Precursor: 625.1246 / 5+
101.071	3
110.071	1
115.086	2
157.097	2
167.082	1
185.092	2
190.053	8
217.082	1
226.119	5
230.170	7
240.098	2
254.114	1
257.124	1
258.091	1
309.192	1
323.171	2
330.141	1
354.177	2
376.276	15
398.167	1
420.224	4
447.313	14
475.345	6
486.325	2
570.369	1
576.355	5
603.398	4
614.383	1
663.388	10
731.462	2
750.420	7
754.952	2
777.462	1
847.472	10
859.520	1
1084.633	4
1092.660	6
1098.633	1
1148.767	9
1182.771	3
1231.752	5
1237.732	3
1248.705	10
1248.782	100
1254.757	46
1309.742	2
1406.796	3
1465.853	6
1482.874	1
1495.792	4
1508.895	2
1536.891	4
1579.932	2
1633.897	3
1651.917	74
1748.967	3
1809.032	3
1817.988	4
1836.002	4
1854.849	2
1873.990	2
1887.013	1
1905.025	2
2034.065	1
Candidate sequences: {"(ac)-M(ox)NSQQQK(tmt)QPC(cam)TPPPQPQQQQVK(tmt)": "good"}
Modified residues: acetylation on the N-terminus, oxidation on M1, a TMT 6/10/11-plex tag on K7, carbamidomethylation on C10 and a TMT 6/10/11-plex tag on K22 | Elemental formula: C126[13C]8H219N37[15N]2O42S2 | Theoretical neutral mass: 3120.5850 Da | Error: +0.5 ppm | Share of listed intensity explained: 13% | Bonds covered: 9 of 21 | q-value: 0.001 | Protein match: Cornifin-A (SPRR1A, P35321) | Position in protein: 1-22 | Observed mass: 3120.587 Da
Peak annotations: 101.071 imm(Q), 190.053 b1, 230.170 tag ion, 240.098 b2-CH4SO, 376.276 y1, 475.345 y2, 603.398 y3, 731.462 y4, 859.520 y5, 1084.633 y7, 1309.742 y9, 1406.796 y10

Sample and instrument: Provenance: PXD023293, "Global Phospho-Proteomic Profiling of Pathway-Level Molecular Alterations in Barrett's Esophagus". Organism of origin: Homo sapiens. Sample conditions: material: esophageal biopsy; multiplexed: Barrett's esophagus, paired adjacent normal and non-Barrett's control biopsies. The protein sample was treated with trypsin for digestion. MS instrument: Q Exactive HF-X. Peaks come from MaxQuant's processed lists, in which most multiply charged fragments are given as 1+.